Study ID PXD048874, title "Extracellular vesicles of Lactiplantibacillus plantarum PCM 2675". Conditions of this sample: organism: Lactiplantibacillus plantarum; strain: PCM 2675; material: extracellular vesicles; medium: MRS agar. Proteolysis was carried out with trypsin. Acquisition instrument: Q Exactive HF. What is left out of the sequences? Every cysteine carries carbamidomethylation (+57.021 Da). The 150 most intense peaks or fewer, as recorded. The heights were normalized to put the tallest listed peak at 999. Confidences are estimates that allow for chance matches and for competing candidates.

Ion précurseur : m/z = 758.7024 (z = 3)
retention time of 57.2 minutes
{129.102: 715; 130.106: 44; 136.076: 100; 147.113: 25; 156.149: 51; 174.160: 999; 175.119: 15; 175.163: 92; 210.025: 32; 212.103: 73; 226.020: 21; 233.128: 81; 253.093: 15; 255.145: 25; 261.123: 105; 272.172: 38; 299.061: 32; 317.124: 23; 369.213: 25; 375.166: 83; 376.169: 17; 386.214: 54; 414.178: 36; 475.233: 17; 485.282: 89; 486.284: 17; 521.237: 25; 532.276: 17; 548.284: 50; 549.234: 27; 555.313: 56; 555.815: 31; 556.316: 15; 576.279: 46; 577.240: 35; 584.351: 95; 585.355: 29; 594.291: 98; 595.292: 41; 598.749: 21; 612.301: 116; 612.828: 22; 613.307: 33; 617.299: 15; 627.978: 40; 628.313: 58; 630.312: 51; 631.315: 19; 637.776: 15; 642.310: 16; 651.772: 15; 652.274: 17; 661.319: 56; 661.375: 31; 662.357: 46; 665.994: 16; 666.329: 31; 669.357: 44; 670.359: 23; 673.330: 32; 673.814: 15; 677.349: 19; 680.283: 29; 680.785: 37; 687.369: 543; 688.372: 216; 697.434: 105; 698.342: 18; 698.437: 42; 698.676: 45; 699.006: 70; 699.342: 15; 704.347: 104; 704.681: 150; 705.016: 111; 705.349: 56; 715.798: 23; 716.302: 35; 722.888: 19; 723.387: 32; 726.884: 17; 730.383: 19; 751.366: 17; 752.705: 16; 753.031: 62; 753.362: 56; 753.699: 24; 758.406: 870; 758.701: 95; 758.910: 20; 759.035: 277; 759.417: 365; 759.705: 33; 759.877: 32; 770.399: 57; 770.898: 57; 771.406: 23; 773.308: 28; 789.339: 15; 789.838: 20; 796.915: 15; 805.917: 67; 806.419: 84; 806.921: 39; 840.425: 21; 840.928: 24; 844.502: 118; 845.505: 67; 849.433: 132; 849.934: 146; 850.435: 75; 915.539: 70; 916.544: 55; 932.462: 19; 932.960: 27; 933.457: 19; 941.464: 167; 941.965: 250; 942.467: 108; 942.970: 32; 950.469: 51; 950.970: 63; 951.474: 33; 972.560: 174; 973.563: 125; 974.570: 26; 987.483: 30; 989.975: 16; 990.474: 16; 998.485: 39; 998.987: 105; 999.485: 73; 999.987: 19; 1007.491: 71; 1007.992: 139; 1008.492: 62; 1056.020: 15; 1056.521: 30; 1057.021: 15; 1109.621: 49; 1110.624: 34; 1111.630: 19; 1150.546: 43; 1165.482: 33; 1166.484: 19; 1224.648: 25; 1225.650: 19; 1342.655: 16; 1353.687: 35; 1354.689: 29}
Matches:
#1 YPNW[+15.9949]SASVEDHGAFLVVNPR | 0.90
Mods: oxidation on W4 | Monoisotopic mass: 2273.0865 Da
Peak annotations:
imm. Y 136.076
y1 175.119
a2 233.128
y2-NH3 255.145
b2 261.123
y2 272.172
b3 375.166
b3 isotope 376.169
y3 386.214
int(PNW[+15.9949]) 414.178
y4 485.282
y4 isotope 486.284
y10²⁺ 555.313
y10²⁺ isotope 555.815
y10²⁺ 2nd isotope 556.316
b4 577.240
y5 584.351
y5 isotope 585.355
y11²⁺ 612.828
b11²⁺ 651.772
b11²⁺ isotope 652.274
y12²⁺ 677.349
b12²⁺ 680.283
b12²⁺ isotope 680.785
y6 697.434
y6 isotope 698.437
y19³⁺ 704.347
y19³⁺ isotope 704.681
y19³⁺ 2nd isotope 705.016
y19³⁺ 3rd isotope 705.349
b13²⁺ 715.798
b13²⁺ isotope 716.302
y13²⁺ 726.884
parent-H2O³⁺ 752.705
parent-NH3³⁺ 753.031
parent-NH3³⁺ isotope 753.362
parent-NH3³⁺ 2nd isotope 753.699
parent³⁺ 758.701
y14²⁺ 770.399
y14²⁺ isotope 770.898
y14²⁺ 2nd isotope 771.406
b14²⁺ 789.339
b14²⁺ isotope 789.838
y15-H2O²⁺ 796.915
y15²⁺ 805.917
y15²⁺ isotope 806.419
y15²⁺ 2nd isotope 806.921
y16-H2O²⁺ 840.425
y16-NH3²⁺ 840.928
y7 844.502
y7 isotope 845.505
y16²⁺ 849.433
y16²⁺ isotope 849.934
y16²⁺ 2nd isotope 850.435
y8 915.539
y8 isotope 916.544
y17-H2O²⁺ 941.464
y17-NH3²⁺ 941.965
y17-NH3²⁺ isotope 942.467
y17-NH3²⁺ 2nd isotope 942.970
y17²⁺ 950.469
y17²⁺ isotope 950.970
y17²⁺ 2nd isotope 951.474
y9 972.560
y9 isotope 973.563
y9 2nd isotope 974.570
y18-H2O²⁺ 998.485
y18-NH3²⁺ 998.987
y18-NH3²⁺ isotope 999.485
y18-NH3²⁺ 2nd isotope 999.987
y18²⁺ 1007.491
y18²⁺ isotope 1007.992
y18²⁺ 2nd isotope 1008.492
y19²⁺ 1056.020
y19²⁺ isotope 1056.521
y19²⁺ 2nd isotope 1057.021
y10 1109.621
y10 isotope 1110.624
y10 2nd isotope 1111.630
b10 1165.482
b10 isotope 1166.484
y11 1224.648
y11 isotope 1225.650
y12 1353.687
y12 isotope 1354.689